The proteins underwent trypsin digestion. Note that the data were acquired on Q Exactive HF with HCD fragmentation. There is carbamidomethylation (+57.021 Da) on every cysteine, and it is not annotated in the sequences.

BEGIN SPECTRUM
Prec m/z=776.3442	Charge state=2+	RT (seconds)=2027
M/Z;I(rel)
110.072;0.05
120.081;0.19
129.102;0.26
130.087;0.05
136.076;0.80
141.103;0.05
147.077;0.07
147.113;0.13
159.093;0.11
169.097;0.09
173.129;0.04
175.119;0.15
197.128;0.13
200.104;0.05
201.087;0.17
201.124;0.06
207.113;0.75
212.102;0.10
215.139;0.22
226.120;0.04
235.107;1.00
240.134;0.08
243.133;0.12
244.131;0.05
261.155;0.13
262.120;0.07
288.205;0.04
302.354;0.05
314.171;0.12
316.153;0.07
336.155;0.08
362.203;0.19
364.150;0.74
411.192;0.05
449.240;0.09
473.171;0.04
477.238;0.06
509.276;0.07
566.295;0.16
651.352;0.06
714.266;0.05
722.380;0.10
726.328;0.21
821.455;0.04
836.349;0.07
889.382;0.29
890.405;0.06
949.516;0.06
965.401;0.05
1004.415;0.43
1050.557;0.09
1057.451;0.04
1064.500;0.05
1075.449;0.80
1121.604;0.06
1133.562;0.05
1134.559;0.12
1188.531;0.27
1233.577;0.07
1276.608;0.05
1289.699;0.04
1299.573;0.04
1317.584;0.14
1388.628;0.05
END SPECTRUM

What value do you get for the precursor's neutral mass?
1550.674 Da, obtained as 2 × (m/z − 1.00728).

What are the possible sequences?
YAEIADYCGFTNK [confident]

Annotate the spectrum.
[(120.08, "immonium F"), (129.10, "y1-H2O"), (130.09, "y1-NH3"), (136.08, "immonium Y"), (147.11, "y1"), (201.09, "int(AE)"), (207.11, "a2"), (215.14, "int(EI-CO)"), (235.11, "b2"), (243.13, "int(EI)"), (244.13, "y2-NH3"), (261.16, "y2"), (314.17, "int(AEI)"), (336.16, "a3"), (362.20, "y3"), (364.15, "b3"), (449.24, "a4"), (477.24, "b4"), (509.28, "y4"), (566.30, "y5"), (726.33, "y6"), (889.38, "y7"), (1004.42, "y8"), (1057.45, "y9-H2O"), (1075.45, "y9"), (1188.53, "y10"), (1299.57, "y11-H2O"), (1317.58, "y11"), (1388.63, "y12")]